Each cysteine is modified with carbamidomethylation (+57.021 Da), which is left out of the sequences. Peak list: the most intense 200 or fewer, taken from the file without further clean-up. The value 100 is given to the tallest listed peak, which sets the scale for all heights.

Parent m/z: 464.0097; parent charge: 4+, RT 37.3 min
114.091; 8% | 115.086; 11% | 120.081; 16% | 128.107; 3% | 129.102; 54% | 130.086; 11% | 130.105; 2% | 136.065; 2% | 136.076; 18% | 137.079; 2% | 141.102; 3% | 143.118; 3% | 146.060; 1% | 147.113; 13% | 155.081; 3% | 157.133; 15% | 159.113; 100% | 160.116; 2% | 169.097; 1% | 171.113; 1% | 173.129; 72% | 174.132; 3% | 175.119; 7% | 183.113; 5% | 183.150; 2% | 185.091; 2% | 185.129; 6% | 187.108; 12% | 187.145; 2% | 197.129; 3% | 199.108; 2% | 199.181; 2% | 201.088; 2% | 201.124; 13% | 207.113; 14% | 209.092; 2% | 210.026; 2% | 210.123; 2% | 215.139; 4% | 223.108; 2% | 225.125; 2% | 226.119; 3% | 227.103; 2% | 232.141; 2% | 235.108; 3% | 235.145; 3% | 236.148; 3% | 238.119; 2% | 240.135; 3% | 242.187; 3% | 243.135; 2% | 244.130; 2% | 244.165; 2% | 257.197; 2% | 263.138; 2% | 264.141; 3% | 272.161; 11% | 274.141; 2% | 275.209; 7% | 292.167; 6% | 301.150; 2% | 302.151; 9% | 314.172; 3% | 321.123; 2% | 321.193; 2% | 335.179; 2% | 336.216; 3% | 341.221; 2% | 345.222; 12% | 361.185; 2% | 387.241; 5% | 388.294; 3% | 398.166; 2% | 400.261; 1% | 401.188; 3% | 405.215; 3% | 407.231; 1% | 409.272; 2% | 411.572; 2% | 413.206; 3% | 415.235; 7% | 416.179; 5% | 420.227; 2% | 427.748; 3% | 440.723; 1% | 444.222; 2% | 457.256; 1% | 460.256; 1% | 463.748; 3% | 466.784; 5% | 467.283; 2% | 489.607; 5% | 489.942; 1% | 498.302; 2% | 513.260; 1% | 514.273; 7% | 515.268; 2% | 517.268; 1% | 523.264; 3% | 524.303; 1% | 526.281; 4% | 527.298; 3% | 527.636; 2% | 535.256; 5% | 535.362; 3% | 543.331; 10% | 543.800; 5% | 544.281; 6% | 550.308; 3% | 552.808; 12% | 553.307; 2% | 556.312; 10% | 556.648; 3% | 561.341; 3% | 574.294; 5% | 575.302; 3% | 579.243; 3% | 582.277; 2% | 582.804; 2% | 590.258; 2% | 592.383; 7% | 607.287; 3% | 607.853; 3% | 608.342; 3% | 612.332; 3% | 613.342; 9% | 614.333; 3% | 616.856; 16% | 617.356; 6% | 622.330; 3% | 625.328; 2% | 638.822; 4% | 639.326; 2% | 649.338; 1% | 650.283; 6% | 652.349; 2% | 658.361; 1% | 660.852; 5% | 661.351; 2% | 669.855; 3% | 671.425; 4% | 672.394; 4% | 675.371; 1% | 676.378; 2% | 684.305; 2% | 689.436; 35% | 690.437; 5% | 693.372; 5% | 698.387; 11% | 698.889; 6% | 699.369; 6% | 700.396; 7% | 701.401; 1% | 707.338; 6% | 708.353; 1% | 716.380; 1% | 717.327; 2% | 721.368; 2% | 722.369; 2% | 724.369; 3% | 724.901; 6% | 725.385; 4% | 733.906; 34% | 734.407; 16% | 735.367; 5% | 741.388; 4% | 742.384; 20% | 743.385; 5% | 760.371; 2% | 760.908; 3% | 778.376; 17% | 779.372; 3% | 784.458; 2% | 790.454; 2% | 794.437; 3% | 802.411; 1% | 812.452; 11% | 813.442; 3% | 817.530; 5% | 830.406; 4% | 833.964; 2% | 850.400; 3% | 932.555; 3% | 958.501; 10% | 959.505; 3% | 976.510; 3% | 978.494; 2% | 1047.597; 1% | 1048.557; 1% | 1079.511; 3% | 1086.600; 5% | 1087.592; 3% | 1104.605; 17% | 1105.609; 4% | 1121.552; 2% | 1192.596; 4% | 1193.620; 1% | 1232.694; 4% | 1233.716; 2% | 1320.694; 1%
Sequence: SVSIAYKGDDKPGFLKK 0.99
Molecular formula: C85H137N21O25; Monoisotopic mass: 1852.0094 Da; Precursor error: +0.1 ppm; Matched intensity: 63%; Source protein: Rhodanese-like domain-containing protein 4 (KIW84_045442, A0A9D5ARR1); Position in protein: 181-197; Species: Pisum sativum; Precursor neutral mass: 1852.010 Da; Order taken from the database: S1-V2, G8-D9
Identified fragments:
- immonium F, 120.081
- y1-H2O+, 129.102
- y1-NH3+, 130.086
- y1-H2O+ 13C, 130.105
- immonium Y, 136.076
- immonium Y 13C, 137.079
- y1+, 147.113
- internal PG, 155.081
- internal IA-CO, 157.133
- a2+, 159.113
- a2+ 13C, 160.116
- b2-H2O+, 169.097
- internal SI-CO, 173.129
- internal SI-CO 13C, 174.132
- internal SI-H2O, 183.113
- internal IA, 185.129
- b2+, 187.108
- internal SI, 201.124
- internal AY-CO, 207.113
- internal AY, 235.108
- internal LK, 242.187
- internal DK, 244.130
- y2-H2O+, 257.197
- internal SIA, 272.161
- b3+, 274.141
- y2+, 275.209
- internal YK, 292.167
- internal KGD, 301.150
- internal PGF, 302.151
- y6++, 345.222
- y3+, 388.294
- y7++, 409.272
- y11+++, 411.572
- internal PGFL, 415.235
- internal KGDD, 416.179
- internal AYKG, 420.227
- y8++, 466.784
- y8++ 13C, 467.283
- y13+++, 489.607
- y13+++ 13C, 489.942
- y14+++, 527.298
- y14+++ 13C, 527.636
- y4+, 535.362
- internal PGFLK, 543.331
- y10-H2O++, 543.800
- y10++, 552.808
- y10++ 13C, 553.307
- y15+++, 556.312
- y15+++ 13C, 556.648
- b11++, 582.804
- y5+, 592.383
- y11-H2O++, 607.853
- y11-NH3++, 608.342
- y11++, 616.856
- y11++ 13C, 617.356
- y6+, 689.436
- y6+ 13C, 690.437
- y12++, 698.387
- y12++ 13C, 698.889
- b14-H2O++, 724.369
- y13-H2O++, 724.901
- y13-NH3++, 725.385
- y13++, 733.906
- y13++ 13C, 734.407
- y14++, 790.454
- y7+, 817.530
- y15++, 833.964
- y8+, 932.555
- y10-H2O+, 1086.600
- y10+, 1104.605
- y10+ 13C, 1105.609
- y11+, 1232.694

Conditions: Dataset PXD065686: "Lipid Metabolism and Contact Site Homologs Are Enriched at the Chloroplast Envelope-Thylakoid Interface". Origin (species): Lathyrus oleraceus. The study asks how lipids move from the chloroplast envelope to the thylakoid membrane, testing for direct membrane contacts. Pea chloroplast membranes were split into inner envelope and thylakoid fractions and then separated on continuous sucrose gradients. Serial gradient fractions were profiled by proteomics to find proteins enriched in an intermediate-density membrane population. The sample: material: chloroplast membrane fraction; extract: sucrose gradient membrane fraction, in-gel tryptic digest. Digestion: trypsin. Spectra from Orbitrap Eclipse.